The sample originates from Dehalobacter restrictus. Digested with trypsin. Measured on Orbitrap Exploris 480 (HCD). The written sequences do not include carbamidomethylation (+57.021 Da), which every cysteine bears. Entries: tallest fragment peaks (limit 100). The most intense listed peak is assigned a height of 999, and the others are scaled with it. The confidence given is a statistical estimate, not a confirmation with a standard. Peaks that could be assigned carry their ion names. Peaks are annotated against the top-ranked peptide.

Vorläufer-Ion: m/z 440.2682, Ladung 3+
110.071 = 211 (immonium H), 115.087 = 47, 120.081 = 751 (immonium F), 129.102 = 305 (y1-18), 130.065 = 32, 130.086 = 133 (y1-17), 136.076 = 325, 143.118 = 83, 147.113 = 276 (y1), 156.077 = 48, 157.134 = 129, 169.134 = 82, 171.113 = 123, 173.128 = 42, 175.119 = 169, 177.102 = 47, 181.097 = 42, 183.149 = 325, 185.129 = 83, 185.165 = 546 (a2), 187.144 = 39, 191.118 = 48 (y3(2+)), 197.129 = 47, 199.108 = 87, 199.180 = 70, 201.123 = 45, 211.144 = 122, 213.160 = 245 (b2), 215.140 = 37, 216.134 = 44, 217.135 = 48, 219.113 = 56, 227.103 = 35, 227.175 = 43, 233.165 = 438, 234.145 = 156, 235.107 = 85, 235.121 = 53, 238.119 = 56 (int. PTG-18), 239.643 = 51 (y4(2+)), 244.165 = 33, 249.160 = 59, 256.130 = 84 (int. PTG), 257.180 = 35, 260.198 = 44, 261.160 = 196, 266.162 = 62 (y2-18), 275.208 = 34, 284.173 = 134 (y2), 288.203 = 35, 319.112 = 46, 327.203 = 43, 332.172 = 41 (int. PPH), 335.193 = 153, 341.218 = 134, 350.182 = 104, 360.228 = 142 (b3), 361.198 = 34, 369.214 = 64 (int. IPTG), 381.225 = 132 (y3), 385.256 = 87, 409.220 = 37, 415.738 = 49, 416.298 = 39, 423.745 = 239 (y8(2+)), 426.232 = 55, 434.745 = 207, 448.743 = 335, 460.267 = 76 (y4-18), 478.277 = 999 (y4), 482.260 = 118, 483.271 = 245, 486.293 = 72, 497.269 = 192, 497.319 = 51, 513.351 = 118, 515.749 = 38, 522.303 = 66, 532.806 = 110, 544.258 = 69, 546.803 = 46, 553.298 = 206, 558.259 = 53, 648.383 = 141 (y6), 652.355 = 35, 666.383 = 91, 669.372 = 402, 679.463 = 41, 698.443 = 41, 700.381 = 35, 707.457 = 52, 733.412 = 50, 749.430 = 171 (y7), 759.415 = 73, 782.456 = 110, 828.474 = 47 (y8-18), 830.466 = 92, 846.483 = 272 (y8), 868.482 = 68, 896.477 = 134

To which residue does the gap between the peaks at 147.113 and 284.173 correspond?
The peaks are 137.060 apart, matching histidine (H) with residue mass 137.059.

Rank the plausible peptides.
1. VLFIPTGIPPHK | 0.99